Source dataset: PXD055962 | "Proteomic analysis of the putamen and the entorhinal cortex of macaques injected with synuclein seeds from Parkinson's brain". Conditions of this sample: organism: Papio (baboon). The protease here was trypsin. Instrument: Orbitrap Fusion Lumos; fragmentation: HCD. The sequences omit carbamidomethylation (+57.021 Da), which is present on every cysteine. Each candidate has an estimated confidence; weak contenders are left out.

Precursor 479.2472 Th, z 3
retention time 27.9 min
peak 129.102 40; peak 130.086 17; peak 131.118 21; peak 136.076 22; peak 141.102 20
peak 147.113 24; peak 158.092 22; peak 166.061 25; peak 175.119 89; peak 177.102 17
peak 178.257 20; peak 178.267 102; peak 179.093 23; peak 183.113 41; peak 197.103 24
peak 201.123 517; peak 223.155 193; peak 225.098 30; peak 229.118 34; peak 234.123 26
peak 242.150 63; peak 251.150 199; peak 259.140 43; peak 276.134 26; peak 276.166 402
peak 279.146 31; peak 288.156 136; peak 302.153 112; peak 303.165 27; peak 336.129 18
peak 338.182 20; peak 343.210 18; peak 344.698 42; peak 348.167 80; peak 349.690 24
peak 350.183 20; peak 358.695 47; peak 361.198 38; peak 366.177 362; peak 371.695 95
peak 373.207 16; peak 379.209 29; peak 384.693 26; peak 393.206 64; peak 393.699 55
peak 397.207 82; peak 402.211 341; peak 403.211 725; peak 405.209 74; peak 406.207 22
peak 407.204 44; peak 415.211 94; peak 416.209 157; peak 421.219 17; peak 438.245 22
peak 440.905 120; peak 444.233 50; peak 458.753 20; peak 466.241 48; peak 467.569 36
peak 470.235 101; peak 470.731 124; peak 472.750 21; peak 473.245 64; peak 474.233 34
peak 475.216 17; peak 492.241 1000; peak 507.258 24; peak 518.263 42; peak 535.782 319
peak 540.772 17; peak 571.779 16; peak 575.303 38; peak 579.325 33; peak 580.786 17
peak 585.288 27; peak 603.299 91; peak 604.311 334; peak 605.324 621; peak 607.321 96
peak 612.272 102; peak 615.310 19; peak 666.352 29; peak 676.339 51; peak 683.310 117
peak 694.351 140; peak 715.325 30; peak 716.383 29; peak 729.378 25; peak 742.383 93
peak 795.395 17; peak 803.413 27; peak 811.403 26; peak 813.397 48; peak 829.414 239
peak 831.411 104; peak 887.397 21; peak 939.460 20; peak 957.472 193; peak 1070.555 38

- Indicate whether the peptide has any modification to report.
  No, there is none to report.

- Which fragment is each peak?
  y4 = 492.241, y10+++ = 403.211, y5 = 605.324, a2 = 201.123, y2 = 276.166, b3 = 366.177, y10++ = 604.311, y9++ = 535.782, y7 = 829.414, LH internal = 251.150, LH-CO internal = 223.155, y8 = 957.472, b7++ = 416.209, b6 = 694.351, y8-NH3++ = 470.731, y11+++ = 440.905, b7 = 831.411, y8-H2O++ = 470.235, b5 = 607.321, y6++ = 371.695, y7++ = 415.211, y6 = 742.383, y1 = 175.119, b3-H2O = 348.167, y3 = 405.209, precursor-H2O+++ = 473.245, IQ internal = 242.150, b6-H2O = 676.339, HIQS internal = 466.241, b7-H2O = 813.397, b7-H2O++ = 407.204, y2-NH3 = 259.140, y9 = 1070.555, y4-H2O = 474.233, b2 = 229.118, a5 = 579.325, SH internal = 225.098, HIQ internal = 379.209, a6 = 666.352, y5++ = 303.165, a7 = 803.413, y7-H2O = 811.403, b9-H2O++ = 507.258, SH-CO internal = 197.103, y7-H2O++ = 406.207, y1-NH3 = 158.092, b8++ = 472.750, y8-H2O = 939.460, a3 = 338.182, y4-NH3 = 475.216, b10++ = 580.786, b10-H2O++ = 571.779

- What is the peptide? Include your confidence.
  DLHIQSHISETR
Assignment confidence: very strong
Other possibilities: none